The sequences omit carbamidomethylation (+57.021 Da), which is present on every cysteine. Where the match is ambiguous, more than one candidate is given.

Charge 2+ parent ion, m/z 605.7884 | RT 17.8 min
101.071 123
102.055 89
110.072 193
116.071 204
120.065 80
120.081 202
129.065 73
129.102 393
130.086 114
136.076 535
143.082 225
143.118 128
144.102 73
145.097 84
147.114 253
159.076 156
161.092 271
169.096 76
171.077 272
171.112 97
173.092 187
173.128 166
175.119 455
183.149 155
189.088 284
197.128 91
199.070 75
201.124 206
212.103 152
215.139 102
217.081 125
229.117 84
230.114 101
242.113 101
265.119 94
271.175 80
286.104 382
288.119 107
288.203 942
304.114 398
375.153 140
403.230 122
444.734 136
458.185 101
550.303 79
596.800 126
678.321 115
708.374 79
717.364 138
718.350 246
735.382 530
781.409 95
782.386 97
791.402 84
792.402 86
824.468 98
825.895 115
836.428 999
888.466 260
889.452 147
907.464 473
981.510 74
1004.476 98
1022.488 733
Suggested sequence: STDATQGFDLR (99%)
Backbone bonds with an ion: 8 of 10
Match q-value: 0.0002
Protein match: Uncharacterized protein (VC_1607, Q9KRM9)
Residues: 289-299
Observed mass: 1209.562 Da
Peaks accounted for: 175.12 y1 +R | 288.20 y2 +L | 403.23 y3 +D | 550.30 y4 +F | 735.38 y6 +QG | 836.43 y7 +T | 907.46 y8 +A | 1022.49 y9 +D | 189.09 b2 +ST | 304.11 b3 +D | 375.15 b4 +A | 271.18 y2-NH3 | 717.36 y6-H2O | 718.35 y6-NH3 | 889.45 y8-H2O | 1004.48 y9-H2O | 171.08 b2-H2O | 286.10 b3-H2O | 458.19 b5-H2O | 161.09 a2 | 145.10 internal AT-CO | 173.09 internal AT | 199.07 internal TD-H2O | 201.12 internal DL-CO | 212.10 internal TQ-H2O | 217.08 internal TD | 229.12 internal DL | 230.11 internal TQ | 288.12 internal TDA | 101.07 immonium Q | 120.08 immonium F

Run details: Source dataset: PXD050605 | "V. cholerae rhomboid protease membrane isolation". The analysed material came from Vibrio cholerae O1 biovar El Tor str. N16961. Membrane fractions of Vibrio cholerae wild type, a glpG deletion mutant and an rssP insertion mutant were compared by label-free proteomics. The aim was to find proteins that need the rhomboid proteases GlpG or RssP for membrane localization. enzyme=trypsin. The mass spectrometer was Orbitrap Fusion Lumos.